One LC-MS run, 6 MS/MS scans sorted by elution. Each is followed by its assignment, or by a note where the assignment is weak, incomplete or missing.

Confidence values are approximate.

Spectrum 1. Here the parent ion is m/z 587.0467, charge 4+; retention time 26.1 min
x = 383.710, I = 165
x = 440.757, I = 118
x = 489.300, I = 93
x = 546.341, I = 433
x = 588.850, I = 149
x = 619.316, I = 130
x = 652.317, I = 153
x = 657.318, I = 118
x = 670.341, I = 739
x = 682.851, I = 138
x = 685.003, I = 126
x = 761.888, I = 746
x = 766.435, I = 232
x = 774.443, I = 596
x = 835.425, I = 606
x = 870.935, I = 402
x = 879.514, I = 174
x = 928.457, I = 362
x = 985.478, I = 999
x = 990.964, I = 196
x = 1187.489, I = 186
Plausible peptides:
#1 LYVNDAFGTAHRAHASTEGVTK (probable)
Mass error: +0.7 ppm
Fragment annotation: 657.318 (y19+++) | 682.851 (y13++) | 761.888 (y15++) | 835.425 (y16++) | 870.935 (y17++) | 928.457 (y18++) | 985.478 (y19++) | 990.964 (b19-H2O++)

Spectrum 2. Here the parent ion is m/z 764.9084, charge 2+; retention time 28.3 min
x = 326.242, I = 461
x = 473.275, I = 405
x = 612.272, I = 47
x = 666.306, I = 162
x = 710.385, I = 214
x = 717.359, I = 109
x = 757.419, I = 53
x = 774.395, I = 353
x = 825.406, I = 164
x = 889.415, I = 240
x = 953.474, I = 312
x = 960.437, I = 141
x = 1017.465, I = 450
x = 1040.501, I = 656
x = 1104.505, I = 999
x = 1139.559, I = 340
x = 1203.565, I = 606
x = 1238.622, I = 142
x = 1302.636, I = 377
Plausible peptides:
#1 ILVVSGADGPM[Oxidation]PQTK (likely)
#2 ILVVSGADGP[Oxidation]MPQTK (unlikely)
Too few site-determining ions to place the modification firmly.
Fragment annotation for the leading candidate: 326.242 (b3+) | 473.275 (y4+) | 710.385 (y7-CH4SO+) | 717.359 (y6+) | 774.395 (y7+) | 825.406 (y8-CH4SO+) | 889.415 (y8+) | 953.474 (y10-CH4SO+) | 960.437 (y9+) | 1017.465 (y10+) | 1040.501 (y11-CH4SO+) | 1104.505 (y11+) | 1203.565 (y12+) | 1302.636 (y13+)

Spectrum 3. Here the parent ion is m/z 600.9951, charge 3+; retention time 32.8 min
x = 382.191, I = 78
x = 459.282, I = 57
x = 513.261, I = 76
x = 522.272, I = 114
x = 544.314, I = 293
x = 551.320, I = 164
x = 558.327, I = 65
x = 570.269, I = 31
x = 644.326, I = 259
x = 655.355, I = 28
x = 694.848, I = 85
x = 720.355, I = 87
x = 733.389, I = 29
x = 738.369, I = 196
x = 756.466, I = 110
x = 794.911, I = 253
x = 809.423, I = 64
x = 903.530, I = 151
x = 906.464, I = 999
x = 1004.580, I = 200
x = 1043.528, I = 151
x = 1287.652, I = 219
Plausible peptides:
#1 VLISTPFHPAYVTAER (probable)
Mass error: +3.6 ppm
Fragment annotation: 513.261 (y9-H2O++) | 522.272 (y9++) | 644.326 (y11++) | 694.848 (y12++) | 720.355 (y6-H2O+) | 738.369 (y6+) | 794.911 (y14++) | 809.423 (y7+) | 906.464 (y8+) | 1043.528 (y9+) | 1287.652 (y11+)

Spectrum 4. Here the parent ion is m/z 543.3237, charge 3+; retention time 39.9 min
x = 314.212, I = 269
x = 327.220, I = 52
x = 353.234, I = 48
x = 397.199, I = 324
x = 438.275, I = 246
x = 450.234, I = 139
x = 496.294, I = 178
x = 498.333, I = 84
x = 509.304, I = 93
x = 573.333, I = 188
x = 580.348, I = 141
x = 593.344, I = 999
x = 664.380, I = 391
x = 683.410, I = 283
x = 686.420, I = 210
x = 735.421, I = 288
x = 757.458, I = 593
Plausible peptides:
#1 SLLALQGPLAAPVLQH (probable)
Mass error: +2.2 ppm
Fragment annotation: 314.212 (b3+) | 438.275 (PVLQ internal) | 496.294 (y4+) | 498.333 (b5+) | 593.344 (y5+) | 664.380 (y6+) | 683.410 (b7+) | 735.421 (y7+)

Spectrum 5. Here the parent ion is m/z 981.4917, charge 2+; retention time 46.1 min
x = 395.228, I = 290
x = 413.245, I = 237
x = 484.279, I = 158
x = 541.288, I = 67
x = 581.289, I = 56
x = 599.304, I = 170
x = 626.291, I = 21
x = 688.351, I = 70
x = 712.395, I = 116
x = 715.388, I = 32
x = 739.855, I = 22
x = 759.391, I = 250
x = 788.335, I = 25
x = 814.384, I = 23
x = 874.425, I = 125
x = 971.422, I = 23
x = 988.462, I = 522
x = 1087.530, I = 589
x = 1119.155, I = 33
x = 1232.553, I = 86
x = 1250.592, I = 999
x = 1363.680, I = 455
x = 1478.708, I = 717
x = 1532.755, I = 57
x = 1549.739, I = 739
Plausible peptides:
#1 LAS[Formyl]LADLYVNDAFGTAHR (possible)
#2 [Formyl]-LASLADLYVNDAFGTAHR (possible)
Too few site-determining ions to place the modification firmly.
Fragment annotation for the leading candidate: 395.228 (b4-H2O+) | 413.245 (b4+) | 484.279 (b5+) | 541.288 (y5+) | 581.289 (b6-H2O+) | 599.304 (b6+) | 688.351 (y6+) | 712.395 (b7+) | 739.855 (y13++) | 759.391 (y7+) | 874.425 (y8+) | 971.422 (y9-NH3+) | 988.462 (y9+) | 1087.530 (y10+) | 1250.592 (y11+) | 1363.680 (y12+) | 1478.708 (b14+) | 1549.739 (y14+)

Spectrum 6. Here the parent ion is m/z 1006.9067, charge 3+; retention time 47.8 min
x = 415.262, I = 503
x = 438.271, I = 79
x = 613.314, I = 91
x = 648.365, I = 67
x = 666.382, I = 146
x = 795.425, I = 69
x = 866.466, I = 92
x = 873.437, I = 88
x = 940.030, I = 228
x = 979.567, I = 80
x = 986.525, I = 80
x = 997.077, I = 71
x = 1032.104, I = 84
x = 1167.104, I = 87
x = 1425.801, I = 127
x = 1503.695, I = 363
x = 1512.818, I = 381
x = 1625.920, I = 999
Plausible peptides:
#1 ISTGGGASLELLEGKVLPGVIALDEAIPVTV (possible)
Fragment annotation: 415.262 (y4+) | 438.271 (PGVIA internal) | 873.437 (b10+) | 940.030 (b20++) | 986.525 (b11+) | 1032.104 (b22++) | 1512.818 (b16+) | 1625.920 (b17+)

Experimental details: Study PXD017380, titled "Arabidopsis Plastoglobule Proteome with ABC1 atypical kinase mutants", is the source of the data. The sample was prepared from Arabidopsis thaliana. Conditions of this sample: strain: Col-0; time: 2.5 weeks growth; medium: soil, 16 hour photoperiod. For digestion, trypsin was used. Run on Q Exactive.